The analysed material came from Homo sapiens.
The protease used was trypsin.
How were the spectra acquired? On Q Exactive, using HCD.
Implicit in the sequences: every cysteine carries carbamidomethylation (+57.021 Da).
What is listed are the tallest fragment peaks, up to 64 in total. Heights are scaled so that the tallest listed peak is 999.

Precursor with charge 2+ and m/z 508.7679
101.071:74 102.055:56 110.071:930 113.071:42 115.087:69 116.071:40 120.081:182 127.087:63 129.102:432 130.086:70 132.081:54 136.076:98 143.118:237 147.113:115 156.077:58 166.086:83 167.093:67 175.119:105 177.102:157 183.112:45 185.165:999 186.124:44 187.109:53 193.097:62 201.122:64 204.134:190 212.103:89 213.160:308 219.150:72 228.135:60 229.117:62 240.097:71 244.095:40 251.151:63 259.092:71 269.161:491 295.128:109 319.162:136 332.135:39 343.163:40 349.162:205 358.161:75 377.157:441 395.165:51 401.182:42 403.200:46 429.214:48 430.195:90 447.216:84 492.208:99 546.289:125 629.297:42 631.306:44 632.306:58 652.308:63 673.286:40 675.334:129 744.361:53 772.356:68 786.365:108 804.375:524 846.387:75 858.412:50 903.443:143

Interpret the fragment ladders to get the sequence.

The precursor, m/z 508.7679 with charge state 2+, has neutral mass 1015.521 Da.

y ions: C-terminus first, starting mass water plus a proton (19.018):
y1 147.113: +128.095 = K
y2 204.134: +57.021 = G
y3 319.162: +115.028 = D
y4 447.216: +128.054 = Q
y5 546.289: +99.073 = V
y6 675.334: +129.045 = E
y7 804.375: +129.041 = E
y8 903.443: +99.068 = V
Interval from the last y ion to the full peptide (MH+): 113.09 = L/I

The peptide comes out as IVEEVQDGK, calculated mass 1015.519 Da. Caveat: nothing in these steps tells L from I.

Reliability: 0.99
Peak assignments: 101.071: imm(Q); 102.055: imm(E); 129.102: y1-H2O; 130.086: y1-NH3; 147.113: y1; 185.165: a2; 186.124: y2-H2O; 187.109: y2-NH3; 204.134: y2; 213.160: b2; 319.162: y3; 343.163: int. VQD; 358.161: int. VEE; 429.214: y4-H2O; 430.195: y4-NH3; 447.216: y4; 546.289: y5; 675.334: y6; 786.365: y7-H2O; 804.375: y7; 903.443: y8